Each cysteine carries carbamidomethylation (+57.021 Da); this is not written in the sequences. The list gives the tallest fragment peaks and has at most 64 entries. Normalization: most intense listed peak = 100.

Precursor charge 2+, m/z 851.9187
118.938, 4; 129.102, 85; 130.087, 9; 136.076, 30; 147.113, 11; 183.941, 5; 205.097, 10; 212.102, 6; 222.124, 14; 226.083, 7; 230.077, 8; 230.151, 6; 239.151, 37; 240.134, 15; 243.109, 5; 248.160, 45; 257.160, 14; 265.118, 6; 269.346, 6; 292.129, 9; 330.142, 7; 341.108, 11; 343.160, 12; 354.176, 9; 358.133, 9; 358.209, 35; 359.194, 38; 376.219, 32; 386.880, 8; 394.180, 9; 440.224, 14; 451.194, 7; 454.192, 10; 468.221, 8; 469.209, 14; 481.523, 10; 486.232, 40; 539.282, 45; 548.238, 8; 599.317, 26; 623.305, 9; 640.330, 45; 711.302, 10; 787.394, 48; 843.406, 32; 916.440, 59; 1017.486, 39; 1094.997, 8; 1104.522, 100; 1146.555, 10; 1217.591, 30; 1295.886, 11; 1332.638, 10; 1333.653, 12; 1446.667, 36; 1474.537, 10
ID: KQNDISTEFTYQTK (firm, 99%)
Modifications: none
Error: +1.1 ppm
Explained intensity: 84%
Source protein: Ribokinase (RBKS, Q9H477)
Location: 89-102
Protein's organism: Homo sapiens
Order taken from the database: K1-Q2
Peak identities:
118.938, 4 = ?; 129.102, 85 = y1-18; 130.087, 9 = y1-17; 136.076, 30 = immonium Y; 147.113, 11 = y1; 183.941, 5 = ?; 205.097, 10 = ?; 212.102, 6 = ?; 222.124, 14 = ?; 226.083, 7 = ?; 230.077, 8 = ND internal; 230.151, 6 = y2-18; 239.151, 37 = b2-18; 240.134, 15 = b2-17; 243.109, 5 = QN internal; 248.160, 45 = y2; 257.160, 14 = b2; 265.118, 6 = TY internal; 269.346, 6 = ?; 292.129, 9 = YQ internal; 330.142, 7 = ?; 341.108, 11 = ?; 343.160, 12 = NDI internal; 354.176, 9 = b3-17; 358.133, 9 = QND internal; 358.209, 35 = y3-18; 359.194, 38 = y3-17; 376.219, 32 = y3; 386.880, 8 = ?; 394.180, 9 = ?; 440.224, 14 = ?; 451.194, 7 = ?; 454.192, 10 = ?; 468.221, 8 = b4-18; 469.209, 14 = b4-17; 481.523, 10 = ?; 486.232, 40 = b4; 539.282, 45 = y4; 548.238, 8 = ?; 599.317, 26 = b5; 623.305, 9 = y5-17; 640.330, 45 = y5; 711.302, 10 = ?; 787.394, 48 = b7; 843.406, 32 = precursor-17^2; 916.440, 59 = b8; 1017.486, 39 = y8; 1094.997, 8 = ?; 1104.522, 100 = y9; 1146.555, 10 = b10-18; 1217.591, 30 = y10; 1295.886, 11 = ?; 1332.638, 10 = y11; 1333.653, 12 = ?; 1446.667, 36 = y12; 1474.537, 10 = ?

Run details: Species of origin: Homo sapiens. These are HCD spectra.